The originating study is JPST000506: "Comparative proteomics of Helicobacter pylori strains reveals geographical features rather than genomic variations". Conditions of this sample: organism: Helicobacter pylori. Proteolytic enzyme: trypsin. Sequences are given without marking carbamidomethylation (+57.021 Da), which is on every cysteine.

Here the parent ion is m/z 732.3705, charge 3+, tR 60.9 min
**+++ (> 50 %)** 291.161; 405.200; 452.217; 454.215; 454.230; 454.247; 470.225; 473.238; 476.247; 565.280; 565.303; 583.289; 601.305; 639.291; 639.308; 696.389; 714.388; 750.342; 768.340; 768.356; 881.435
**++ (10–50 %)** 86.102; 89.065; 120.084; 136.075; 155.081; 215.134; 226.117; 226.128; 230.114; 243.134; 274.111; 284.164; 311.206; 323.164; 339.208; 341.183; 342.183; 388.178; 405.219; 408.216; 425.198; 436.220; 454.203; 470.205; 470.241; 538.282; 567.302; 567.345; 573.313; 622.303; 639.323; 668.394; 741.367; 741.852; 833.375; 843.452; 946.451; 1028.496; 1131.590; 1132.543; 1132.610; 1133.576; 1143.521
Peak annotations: -
Assignment: unassigned
Measured neutral mass: 2194.090 Da